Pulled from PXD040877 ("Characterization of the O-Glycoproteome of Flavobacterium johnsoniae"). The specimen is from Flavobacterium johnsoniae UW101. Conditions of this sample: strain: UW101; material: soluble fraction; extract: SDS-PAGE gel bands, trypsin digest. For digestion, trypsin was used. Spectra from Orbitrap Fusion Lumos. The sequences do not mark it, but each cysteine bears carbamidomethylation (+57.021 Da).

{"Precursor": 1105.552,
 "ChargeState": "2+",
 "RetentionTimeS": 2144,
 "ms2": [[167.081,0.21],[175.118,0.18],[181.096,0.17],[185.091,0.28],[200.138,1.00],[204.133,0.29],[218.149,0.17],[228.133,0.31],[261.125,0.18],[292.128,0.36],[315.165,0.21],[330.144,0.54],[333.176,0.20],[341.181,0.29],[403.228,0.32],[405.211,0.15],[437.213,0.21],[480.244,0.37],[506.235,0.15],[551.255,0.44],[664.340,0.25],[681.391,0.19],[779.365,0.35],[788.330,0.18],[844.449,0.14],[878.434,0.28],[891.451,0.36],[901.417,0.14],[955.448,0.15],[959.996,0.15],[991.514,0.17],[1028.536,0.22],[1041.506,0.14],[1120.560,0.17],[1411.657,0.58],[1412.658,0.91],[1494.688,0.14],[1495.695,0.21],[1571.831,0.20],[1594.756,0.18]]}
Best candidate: NIPSYPDKNLISQM(ox)IFEGK [good]
Mods: oxidation on M14; Formula: C99H156N24O31S; Matched intensity: 32%; Bond coverage: 5 of 18; Protein: GldB (gldB, A5FJ02); Location: 182-200; Observed mass: 2209.089 Da; Order taken from the database: N1-I2, P3-I11, S12-I15, G18-K19
Peak identities:
| m/z | ion |
|---|---|
| 204.133 | y2 |
| 333.176 | y3 |
| 480.244 | y4 |
| 955.448 | y8 |
| 228.133 | b2 |
| 315.165 | y3-H2O |
| 891.451 | y8-CH4SO |
| 1571.831 | y14-CH4SO |
| 200.138 | a2 |
| 341.181 | int. PDK |
| 681.391 | int. PDKNLI |
Likely interfering peptide: LGEHNIDVLEGNEQFINAAK [z=2] - y2 218.149, y4 403.228, b4 437.213, b5 551.255, b6 664.340, b7 779.365, b8 878.434, b9 991.514, b10 1120.560